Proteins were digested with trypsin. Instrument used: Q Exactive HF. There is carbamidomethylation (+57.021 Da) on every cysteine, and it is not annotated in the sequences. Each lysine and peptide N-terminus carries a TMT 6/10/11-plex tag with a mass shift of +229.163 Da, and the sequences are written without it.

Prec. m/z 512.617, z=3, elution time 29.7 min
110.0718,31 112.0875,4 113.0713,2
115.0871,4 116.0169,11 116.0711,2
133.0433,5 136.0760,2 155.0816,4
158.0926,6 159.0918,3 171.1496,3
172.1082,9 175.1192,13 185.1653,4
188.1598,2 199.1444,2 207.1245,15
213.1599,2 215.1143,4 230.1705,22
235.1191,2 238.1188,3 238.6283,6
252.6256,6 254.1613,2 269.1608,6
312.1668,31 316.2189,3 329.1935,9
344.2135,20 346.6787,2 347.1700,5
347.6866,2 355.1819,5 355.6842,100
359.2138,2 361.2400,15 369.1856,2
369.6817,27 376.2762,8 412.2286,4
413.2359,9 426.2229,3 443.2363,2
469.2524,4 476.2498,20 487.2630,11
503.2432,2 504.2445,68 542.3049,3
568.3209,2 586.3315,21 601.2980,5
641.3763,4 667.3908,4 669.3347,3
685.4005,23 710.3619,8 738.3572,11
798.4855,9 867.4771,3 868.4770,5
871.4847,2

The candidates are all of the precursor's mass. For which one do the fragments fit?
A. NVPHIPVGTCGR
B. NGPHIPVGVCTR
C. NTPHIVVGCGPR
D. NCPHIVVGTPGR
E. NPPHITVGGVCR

D fits best. The counts of b and y ions that match are 2 for A, 2 for B, 4 for C, 12 for D and 2 for E.

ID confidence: 0.99
Fragment assignments: 110.0718 imm(H), 112.0875 imm(R-NH3), 133.0433 imm(C(cam)), 155.0816 int(PG), 158.0926 y1-NH3, 171.1496 int(VV-CO), 175.1192 y1, 185.1653 int(IV-CO), 199.1444 int(VV), 207.1245 int(PH-CO), 213.1599 int(IV), 215.1143 y2-NH3, 230.1705 cleaved tag, 235.1191 int(PH), 312.1668 y3-NH3, 316.2189 a1, 329.1935 y3, 344.2135 b1, 369.6817 b4++, 412.2286 y4-H2O, 426.2229 b5++, 469.2524 y5-H2O, 476.2498 a2, 487.2630 y5, 504.2445 b2, 568.3209 y6-H2O, 586.3315 y6, 601.2980 b3, 667.3908 y7-H2O, 685.4005 y7, 710.3619 a4, 738.3572 b4, 798.4855 y8